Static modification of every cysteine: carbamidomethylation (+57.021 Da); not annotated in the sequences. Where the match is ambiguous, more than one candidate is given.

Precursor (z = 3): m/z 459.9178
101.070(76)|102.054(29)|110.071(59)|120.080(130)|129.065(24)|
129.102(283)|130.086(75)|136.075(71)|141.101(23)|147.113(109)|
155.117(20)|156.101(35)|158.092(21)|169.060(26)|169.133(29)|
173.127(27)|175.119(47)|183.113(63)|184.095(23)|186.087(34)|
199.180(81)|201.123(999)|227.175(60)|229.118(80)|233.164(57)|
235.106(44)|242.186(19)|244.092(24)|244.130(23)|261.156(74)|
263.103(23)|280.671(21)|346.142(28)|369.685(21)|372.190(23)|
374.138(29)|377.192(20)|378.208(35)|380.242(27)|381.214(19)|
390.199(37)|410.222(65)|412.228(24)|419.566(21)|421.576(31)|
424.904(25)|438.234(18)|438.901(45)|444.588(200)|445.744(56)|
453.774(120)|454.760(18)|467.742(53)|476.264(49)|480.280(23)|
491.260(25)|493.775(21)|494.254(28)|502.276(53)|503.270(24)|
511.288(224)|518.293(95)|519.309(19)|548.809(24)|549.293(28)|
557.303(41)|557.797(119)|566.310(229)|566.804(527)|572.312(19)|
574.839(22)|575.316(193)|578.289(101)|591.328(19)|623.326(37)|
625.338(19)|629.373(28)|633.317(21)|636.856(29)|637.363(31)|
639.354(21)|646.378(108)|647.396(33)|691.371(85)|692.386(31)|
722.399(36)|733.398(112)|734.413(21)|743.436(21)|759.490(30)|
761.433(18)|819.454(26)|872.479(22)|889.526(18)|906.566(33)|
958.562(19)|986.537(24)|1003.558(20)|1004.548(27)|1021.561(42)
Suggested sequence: DLQN[Deamidated]FLKKENK
Estimated probability: 99%
Modified residues: deamidation on N4
Chemical formula: C61H100N16O20
Calculated monoisotopic mass: 1376.7300 Da
Matched intensity: 56%
Source protein: Protein S100-A9 (S100A9, P06702)
Organism: Homo sapiens
Observed mass: 1376.732 Da
Peak annotations: immonium Q at 101.070; immonium E at 102.054; immonium F at 120.080; y1-H2O at 129.102; y1-NH3 at 130.086; y1 at 147.113; a2 at 201.123; b2 at 229.118; int N[Deamidated]F-CO at 235.106; int LK at 242.186; int QN[Deamidated] at 244.092; y2-NH3 at 244.130; y2 at 261.156; int N[Deamidated]F at 263.103; y3-H2O at 372.190; y6^2 at 380.242; y3 at 390.199; y10^3 at 421.576; y7^2 at 453.774; y8^2 at 511.288; y4 at 518.293; y9-H2O^2 at 566.310; y9-NH3^2 at 566.804; y9^2 at 575.316; y8-H2O at 1003.558; y8-NH3 at 1004.548; y8 at 1021.561

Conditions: The sample was prepared from Homo sapiens. Proteins were subjected to digestion with trypsin. MS/MS fragmentation: HCD.